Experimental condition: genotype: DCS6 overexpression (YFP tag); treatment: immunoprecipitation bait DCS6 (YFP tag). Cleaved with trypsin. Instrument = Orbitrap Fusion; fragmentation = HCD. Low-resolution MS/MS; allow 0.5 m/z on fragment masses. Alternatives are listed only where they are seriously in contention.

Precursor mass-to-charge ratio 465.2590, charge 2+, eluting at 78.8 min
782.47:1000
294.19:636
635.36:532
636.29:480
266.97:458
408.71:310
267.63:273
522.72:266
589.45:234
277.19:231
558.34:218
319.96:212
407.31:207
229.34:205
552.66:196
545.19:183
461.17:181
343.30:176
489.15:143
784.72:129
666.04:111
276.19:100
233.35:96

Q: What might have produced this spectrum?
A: FFLDLFK
Confidence: 95%

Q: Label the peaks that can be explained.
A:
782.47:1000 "y6"
294.19:636 "y2"
635.36:532 "y5"
636.29:480 "none"
266.97:458 "none"
408.71:310 "none"
267.63:273 "none"
522.72:266 "none"
589.45:234 "none"
277.19:231 "b2-H2O or y2-NH3"
558.34:218 "none"
319.96:212 "none"
407.31:207 "y3"
229.34:205 "none"
552.66:196 "none"
545.19:183 "none"
461.17:181 "none"
343.30:176 "none"
489.15:143 "none"
784.72:129 "none"
666.04:111 "none"
276.19:100 "y2-H2O"
233.35:96 "none"

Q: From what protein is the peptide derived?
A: Regulatory protein NPR4 (NPR4, Q5ICL9), residues 80 to 86; it is shared, with other genes numbering 4.

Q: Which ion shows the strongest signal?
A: For m/z 782.47, the assignment is y6: the last 6 residues (FLDLFK), charge 1+.